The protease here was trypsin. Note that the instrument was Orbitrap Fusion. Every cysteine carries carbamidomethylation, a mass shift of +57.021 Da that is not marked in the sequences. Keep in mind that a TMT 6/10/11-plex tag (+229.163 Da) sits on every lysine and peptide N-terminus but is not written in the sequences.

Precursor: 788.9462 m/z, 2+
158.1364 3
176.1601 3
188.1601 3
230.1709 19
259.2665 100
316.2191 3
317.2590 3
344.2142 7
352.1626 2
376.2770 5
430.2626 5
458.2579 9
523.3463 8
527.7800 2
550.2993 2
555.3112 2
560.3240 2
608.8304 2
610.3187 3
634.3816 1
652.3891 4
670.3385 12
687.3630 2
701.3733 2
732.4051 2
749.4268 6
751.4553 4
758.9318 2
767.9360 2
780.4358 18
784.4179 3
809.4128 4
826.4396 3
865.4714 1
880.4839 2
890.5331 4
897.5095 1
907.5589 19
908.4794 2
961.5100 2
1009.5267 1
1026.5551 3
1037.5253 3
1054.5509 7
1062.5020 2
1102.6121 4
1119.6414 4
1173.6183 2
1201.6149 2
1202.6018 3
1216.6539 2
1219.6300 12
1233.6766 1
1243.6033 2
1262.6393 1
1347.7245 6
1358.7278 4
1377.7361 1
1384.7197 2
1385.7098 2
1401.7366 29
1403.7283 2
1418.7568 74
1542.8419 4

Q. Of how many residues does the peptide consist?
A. Length: 9 residues.

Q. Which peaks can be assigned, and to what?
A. [(907.56, "y5"), (230.17, "tag ion"), (780.44, "p-NH3²⁺"), (670.34, "b4"), (458.26, "b2"), (523.35, "y2"), (1054.55, "b7"), (344.21, "b1"), (376.28, "y1"), (430.26, "a2"), (809.41, "b5-NH3"), (890.53, "y5-NH3"), (652.39, "y3"), (1102.61, "y7-NH3"), (751.46, "y4"), (1119.64, "y7"), (1037.53, "b7-NH3"), (1026.56, "a7"), (826.44, "b5"), (316.22, "a1"), (1173.62, "a8"), (908.48, "b6-NH3"), (560.32, "y7²⁺"), (1216.65, "y8-NH3"), (608.83, "y8-NH3²⁺"), (555.31, "b3"), (527.78, "b7²⁺"), (1201.61, "b8"), (634.38, "y3-H2O"), (1233.68, "y8")]

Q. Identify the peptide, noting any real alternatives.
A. NNPDRVEFK
Conf.: 0.99

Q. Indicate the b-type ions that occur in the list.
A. b1, b2, b3, b4, b5, b7 and b8.